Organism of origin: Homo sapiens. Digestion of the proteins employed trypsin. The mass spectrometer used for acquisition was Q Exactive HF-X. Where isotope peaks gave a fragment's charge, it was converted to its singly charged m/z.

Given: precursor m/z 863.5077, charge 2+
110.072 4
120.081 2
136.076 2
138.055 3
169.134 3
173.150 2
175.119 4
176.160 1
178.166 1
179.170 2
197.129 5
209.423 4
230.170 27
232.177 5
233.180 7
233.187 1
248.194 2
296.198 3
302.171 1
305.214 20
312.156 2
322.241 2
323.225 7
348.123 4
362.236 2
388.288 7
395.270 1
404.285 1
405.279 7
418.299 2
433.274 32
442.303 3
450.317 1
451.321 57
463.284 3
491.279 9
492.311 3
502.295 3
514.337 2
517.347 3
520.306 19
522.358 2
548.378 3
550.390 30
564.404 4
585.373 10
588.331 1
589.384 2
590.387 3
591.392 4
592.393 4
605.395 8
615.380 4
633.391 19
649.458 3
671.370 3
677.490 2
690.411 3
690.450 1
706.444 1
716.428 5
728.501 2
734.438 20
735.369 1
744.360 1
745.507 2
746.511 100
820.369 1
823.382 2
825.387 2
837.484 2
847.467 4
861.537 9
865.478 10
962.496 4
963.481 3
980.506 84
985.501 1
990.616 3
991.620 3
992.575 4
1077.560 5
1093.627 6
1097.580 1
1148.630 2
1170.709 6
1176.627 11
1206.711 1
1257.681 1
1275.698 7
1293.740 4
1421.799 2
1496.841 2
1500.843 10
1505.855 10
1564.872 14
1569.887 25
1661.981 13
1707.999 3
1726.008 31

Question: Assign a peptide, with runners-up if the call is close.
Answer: (+304.21)-QSLTMDPVVK(+304.21)
Posterior probability: 0.99
Alternative assignments: none close

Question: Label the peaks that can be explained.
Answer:
| m/z | ion |
|---|---|
| 169.13 | PV-CO internal |
| 197.13 | PV internal |
| 296.20 | PVV internal |
| 302.17 | SLT internal |
| 305.21 | intact tag |
| 312.16 | DPV internal |
| 348.12 | TMD internal |
| 405.28 | a1 |
| 433.27 | b1 |
| 451.32 | y1 |
| 492.31 | a2 |
| 502.30 | b2-H2O |
| 520.31 | b2 |
| 550.39 | y2 |
| 605.40 | a3 |
| 615.38 | b3-H2O |
| 633.39 | b3 |
| 649.46 | y3 |
| 706.44 | a4 |
| 716.43 | b4-H2O |
| 728.50 | y4-H2O |
| 734.44 | b4 |
| 746.51 | y4 |
| 837.48 | a5 |
| 847.47 | b5-H2O |
| 861.54 | y5 |
| 865.48 | b5 |
| 962.50 | b6-H2O |
| 963.48 | b6-NH3 |
| 980.51 | b6 |
| 992.58 | y6 |
| 1077.56 | b7 |
| 1093.63 | y7 |
| 1148.63 | a8 |
| 1176.63 | b8 |
| 1206.71 | y8 |
| 1257.68 | b9-H2O |
| 1275.70 | b9 |
| 1293.74 | y9 |
| 1726.01 | precursor |

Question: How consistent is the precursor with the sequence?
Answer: The theoretical value, m/z 863.5069, yields a relative error of +1.0 ppm.

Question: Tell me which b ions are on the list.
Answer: b1, b2, b3, b4, b5, b6, b7, b8 and b9.

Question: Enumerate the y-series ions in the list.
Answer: y1, y2, y3, y4, y5, y6, y7, y8 and y9.

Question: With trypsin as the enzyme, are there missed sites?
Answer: Missed sites: 0.